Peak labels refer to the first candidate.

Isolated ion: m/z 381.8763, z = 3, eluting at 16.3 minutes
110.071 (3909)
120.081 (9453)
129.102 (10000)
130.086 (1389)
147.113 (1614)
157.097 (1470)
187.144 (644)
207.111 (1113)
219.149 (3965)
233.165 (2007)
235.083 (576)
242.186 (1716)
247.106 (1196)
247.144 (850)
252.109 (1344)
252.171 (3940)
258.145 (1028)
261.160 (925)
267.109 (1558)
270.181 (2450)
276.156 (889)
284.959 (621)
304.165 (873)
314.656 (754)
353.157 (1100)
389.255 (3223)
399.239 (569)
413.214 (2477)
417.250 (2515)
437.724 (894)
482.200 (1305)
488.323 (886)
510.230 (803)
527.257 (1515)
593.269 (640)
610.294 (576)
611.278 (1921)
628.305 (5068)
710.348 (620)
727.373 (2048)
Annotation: y1 = 147.113, y2 = 276.156, y3 = 413.214, y3(2+) = 207.111, y4 = 527.257, y5 = 628.305, y5(2+) = 314.656, y6 = 727.373, y7(2+) = 437.724, b1 = 157.097, b2 = 270.181, b3 = 417.250, y1-NH3 = 130.086, y2-H2O = 258.145, y4-NH3 = 510.230, y5-H2O = 610.294, y5-NH3 = 611.278, y6-NH3 = 710.348, b2-H2O = 252.171, b3-H2O = 399.239, a1 = 129.102, a2 = 242.186, a3 = 389.255, internal-FV-CO = 219.149, internal-LF-CO = 233.165, internal-FV = 247.144, internal-NH = 252.109, internal-LF = 261.160, internal-HE = 267.109, internal-TNH = 353.157, internal-TNHE = 482.200, Imm-H = 110.071, Imm-F = 120.081
Proposed peptide: [Formyl]-KLFVTNHEK
Chance of being right: 0.85
Could also be: other [0.15]
Modifications: formylation on the N-terminus | Mass error: -1.2 ppm | Backbone bonds with an ion: 8 of 8 | Order taken from the database: none

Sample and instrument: The sample derives from Mus musculus. Proteins from plasma digested with trypsin, peptides fractionated offline (Dionex Ultimate 3000), separated by Easy-nLC 1200 and measured on Orbitrap Exploris 480 or Q Exactive HF; DDA library runs, DIA for samples. Conditions of this sample: material: blood plasma. Peptides were generated by digestion with trypsin. The peptide ions were fragmented by HCD.